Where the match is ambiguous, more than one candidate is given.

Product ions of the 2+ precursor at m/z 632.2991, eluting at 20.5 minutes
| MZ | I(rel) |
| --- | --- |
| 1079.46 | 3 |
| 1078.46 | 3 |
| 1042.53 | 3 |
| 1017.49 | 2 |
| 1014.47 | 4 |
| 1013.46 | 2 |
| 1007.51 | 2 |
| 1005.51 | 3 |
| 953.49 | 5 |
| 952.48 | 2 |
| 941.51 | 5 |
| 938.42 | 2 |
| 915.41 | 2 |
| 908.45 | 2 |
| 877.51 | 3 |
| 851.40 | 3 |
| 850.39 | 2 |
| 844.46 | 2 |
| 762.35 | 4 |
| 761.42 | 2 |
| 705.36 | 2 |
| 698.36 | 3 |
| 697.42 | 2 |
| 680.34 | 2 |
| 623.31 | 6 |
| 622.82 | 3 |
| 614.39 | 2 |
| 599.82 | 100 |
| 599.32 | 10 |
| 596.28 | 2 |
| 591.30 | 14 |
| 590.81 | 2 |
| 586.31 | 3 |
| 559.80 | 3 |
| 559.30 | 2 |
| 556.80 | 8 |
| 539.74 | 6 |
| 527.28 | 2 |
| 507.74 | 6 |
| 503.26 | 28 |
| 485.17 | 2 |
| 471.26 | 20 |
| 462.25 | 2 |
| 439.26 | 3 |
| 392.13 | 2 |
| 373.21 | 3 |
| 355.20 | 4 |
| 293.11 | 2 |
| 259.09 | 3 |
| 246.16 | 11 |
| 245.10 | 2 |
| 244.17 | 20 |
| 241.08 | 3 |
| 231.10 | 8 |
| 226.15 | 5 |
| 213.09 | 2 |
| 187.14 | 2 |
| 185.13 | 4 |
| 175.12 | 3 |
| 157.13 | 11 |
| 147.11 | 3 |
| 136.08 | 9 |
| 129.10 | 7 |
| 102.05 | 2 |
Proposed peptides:
1) EEPM(+15.99)M(+15.99)LKEPK (prob. 99%)
Modifications: oxidation on M4 and oxidation on M5 | Calculated mass: 1262.5887 Da | Intensity explained: 33% | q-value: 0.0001 | Measured neutral mass: 1262.584 Da
Peaks accounted for: a1+ = 102.05, y1-H2O+ = 129.10, y1+ = 147.11, y2-H2O+ = 226.15, a2+ = 231.10, b2-H2O+ = 241.08, y2+ = 244.17, b2+ = 259.09, y3-H2O+ = 355.20, y3+ = 373.21, int. PM(+15.99)M(+15.99) = 392.13, y8-CH4SO++ = 471.26, b4-H2O+ = 485.17, y8++ = 503.26, y5+ = 614.39, y6-CH4SO+ = 697.42, y6+ = 761.42, int. PM(+15.99)M(+15.99)LKE = 762.35, y7-CH4SO+ = 844.46, y7+ = 908.45, y8-CH4SO+ = 941.51, y8+ = 1005.51

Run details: The sample material stems from Prevotella intermedia ATCC 25611 = DSM 20706. Conditions of this sample: strain: ATCC 25611; medium: brain-heart infusion and tryptic soy broth with hemin, vitamin K and cysteine; time: 24 h growth. The proteins underwent trypsin digestion. Acquisition was done on Orbitrap Fusion Lumos.